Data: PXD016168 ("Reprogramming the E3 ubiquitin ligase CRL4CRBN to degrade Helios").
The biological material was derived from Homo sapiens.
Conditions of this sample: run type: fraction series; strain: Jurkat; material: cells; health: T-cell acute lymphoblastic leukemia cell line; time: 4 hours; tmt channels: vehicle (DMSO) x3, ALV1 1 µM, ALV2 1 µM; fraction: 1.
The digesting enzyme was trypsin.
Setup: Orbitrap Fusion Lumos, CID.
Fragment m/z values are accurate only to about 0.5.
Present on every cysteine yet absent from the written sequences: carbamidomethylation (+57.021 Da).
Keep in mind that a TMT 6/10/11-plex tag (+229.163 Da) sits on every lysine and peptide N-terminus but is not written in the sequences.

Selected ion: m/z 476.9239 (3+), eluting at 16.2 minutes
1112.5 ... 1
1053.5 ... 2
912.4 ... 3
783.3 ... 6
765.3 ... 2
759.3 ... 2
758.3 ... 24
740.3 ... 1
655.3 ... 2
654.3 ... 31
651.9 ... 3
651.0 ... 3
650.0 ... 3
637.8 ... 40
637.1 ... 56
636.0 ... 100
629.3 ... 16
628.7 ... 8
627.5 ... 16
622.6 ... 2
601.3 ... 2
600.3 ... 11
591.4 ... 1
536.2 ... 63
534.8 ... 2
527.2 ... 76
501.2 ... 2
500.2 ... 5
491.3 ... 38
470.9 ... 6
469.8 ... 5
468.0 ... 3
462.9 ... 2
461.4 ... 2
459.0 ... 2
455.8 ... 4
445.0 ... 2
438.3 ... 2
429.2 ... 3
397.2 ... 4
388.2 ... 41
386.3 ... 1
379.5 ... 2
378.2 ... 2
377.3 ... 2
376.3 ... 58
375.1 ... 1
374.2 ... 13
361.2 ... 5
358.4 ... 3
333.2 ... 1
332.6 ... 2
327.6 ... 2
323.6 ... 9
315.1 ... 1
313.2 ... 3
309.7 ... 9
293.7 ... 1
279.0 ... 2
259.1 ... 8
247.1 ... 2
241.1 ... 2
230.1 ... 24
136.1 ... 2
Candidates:
  MREEYDK (99%)
PTMs: only the fixed ones | Molecular formula: C56[13C]8H103N13[15N]2O19S | Calculated monoisotopic mass: 1427.7484 Da | Precursor error: +1.0 ppm | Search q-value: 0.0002 | Source protein: Gamma-interferon-inducible protein 16 (IFI16, Q16666) | Protein positions: 39-45 | Neutral mass: 1427.750 Da
Interpreted peaks: 376.3 = y1, 491.3 = y2, 654.3 = y3, 327.6 = y3^2, 783.3 = y4, 912.4 = y5, 361.2 = b1, 259.1 = b2^2, 323.6 = b3^2, 388.2 = b4^2, 469.8 = b5^2, 1053.5 = b6, 527.2 = b6^2, 500.2 = b2-17, 629.3 = b3-17, 758.3 = b4-17, 470.9 = parent-18^3, 136.1 = Imm-Y, 377.3 = y1 iso1, 501.2 = b2-17 iso1, 655.3 = y3 iso1, 759.3 = b4-17 iso1